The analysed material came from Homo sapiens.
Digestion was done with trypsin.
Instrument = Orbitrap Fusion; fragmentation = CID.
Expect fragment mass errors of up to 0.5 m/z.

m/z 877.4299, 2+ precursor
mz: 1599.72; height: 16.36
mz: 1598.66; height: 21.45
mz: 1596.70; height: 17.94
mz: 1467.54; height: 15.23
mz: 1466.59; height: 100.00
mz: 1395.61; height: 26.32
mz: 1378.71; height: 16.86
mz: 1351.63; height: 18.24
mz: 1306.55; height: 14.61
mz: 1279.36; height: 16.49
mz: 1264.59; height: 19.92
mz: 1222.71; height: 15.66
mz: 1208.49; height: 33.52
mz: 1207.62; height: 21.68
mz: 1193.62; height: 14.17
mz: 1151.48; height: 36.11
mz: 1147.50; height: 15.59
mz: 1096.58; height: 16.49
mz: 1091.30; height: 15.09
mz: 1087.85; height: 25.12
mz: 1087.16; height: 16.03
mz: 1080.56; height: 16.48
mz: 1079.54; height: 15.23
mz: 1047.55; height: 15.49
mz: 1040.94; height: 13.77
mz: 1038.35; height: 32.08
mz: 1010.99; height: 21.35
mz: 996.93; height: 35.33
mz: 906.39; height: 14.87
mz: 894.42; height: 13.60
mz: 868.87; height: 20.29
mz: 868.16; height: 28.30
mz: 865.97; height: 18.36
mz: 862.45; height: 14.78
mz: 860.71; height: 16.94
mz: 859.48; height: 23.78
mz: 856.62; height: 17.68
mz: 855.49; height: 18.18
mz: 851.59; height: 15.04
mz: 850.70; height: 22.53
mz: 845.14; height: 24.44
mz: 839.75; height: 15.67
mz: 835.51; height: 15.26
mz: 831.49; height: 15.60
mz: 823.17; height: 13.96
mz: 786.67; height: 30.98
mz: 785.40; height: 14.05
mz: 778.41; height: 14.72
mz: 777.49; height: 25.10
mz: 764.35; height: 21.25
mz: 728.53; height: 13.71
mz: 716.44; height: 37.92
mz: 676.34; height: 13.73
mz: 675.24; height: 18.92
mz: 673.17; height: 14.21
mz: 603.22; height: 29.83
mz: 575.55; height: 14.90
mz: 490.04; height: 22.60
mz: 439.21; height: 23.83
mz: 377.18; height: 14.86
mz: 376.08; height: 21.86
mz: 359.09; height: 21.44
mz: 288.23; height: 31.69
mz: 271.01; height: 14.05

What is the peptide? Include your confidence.
[TMT6plex]-EMLIC[Carbamidomethyl]TNMEDLR (almost certain, 99%)

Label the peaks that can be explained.
b10 at 1466.59; b4 at 716.44; y9 at 1151.48; y8 at 1038.35; y2 at 288.23; b3 at 603.22; y11 at 1395.61; y6 at 777.49; b2 at 490.04; b1 at 359.09; y10 at 1264.59; b9 at 1351.63; b8 at 1222.71; b10 M+1 at 1467.54; b7 at 1091.30; y6 M+1 at 778.41

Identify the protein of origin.
Septin-10 (SEPTIN10, Q9P0V9), residues 300 to 311.

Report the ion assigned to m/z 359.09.
The signal at m/z 359.09 corresponds to b1, namely the first residue (E), charge 1+.

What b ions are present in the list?
b1, b2, b3, b4, b7, b8, b9 and b10.